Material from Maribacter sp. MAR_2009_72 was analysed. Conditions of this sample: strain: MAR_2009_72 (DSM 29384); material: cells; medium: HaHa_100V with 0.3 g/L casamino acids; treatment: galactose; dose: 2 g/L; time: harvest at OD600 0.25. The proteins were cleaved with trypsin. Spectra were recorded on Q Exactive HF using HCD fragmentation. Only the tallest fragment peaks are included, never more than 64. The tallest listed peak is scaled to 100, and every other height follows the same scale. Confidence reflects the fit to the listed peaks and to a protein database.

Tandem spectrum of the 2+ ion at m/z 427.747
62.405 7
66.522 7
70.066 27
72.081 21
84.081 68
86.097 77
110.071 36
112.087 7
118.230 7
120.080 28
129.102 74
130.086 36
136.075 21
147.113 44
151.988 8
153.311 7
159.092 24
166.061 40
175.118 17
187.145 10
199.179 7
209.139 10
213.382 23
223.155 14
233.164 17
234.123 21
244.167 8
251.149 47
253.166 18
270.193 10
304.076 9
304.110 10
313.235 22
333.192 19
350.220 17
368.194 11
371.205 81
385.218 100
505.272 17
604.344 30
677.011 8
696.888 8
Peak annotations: 147.11: y1, 333.19: y2, 505.27: y4, 604.34: y5, 371.21: y6++, 251.15: b2, 350.22: b3, 129.10: y1-H2O, 130.09: y1-NH3, 223.16: a2, 72.08: V immonium, 84.08: K-NH3 immonium, 86.10: L/I immonium, 110.07: H immonium, 159.09: W immonium
Candidate: IHVTAWK 0.99
Modified residues: none
Molecular formula: C41H63N11O9
Monoisotopic mass: 853.4810 Da
Matched intensity: 57%
Bond coverage: 5 of 6
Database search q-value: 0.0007
Neutral mass: 853.479 Da